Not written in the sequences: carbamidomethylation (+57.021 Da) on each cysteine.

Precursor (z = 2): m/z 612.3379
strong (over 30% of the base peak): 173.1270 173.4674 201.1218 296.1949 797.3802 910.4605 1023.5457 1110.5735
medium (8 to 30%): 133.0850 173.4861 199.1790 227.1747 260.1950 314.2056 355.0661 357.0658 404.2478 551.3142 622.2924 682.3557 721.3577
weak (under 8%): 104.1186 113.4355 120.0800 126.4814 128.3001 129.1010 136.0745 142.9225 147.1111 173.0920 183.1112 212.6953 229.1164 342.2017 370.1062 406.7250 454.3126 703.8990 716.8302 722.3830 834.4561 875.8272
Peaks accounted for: 120.0800 -> imm F | 129.1010 -> y1-H2O | 147.1111 -> y1 | 173.1270 -> a2 | 183.1112 -> b2-H2O | 199.1790 -> int(IL-CO) | 201.1218 -> b2 | 227.1747 -> int(IL) | 229.1164 -> int(LD) | 260.1950 -> y2 | 296.1949 -> b3-H2O | 314.2056 -> b3 | 342.2017 -> int(ILD) | 404.2478 -> y4 | 551.3142 -> y5 | 682.3557 -> y6 | 797.3802 -> y7 | 910.4605 -> y8 | 1023.5457 -> y9 | 1110.5735 -> y10
Leading candidate: LSILDMFGSLK [very high, 99%]
Mods: none
Chemical formula: C56H94N12O16S
Monoisotopic mass: 1222.6631 Da
Bond coverage: 9 of 10
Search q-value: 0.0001
Neutral mass: 1222.661 Da

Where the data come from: Taxonomy: Labeo rohita. The sample: material: intestine tissue; treatment: vehicle (PBS injection); time: 48 hours post infection. The digesting enzyme was trypsin. MS instrument: Orbitrap Fusion | fragmentation: HCD.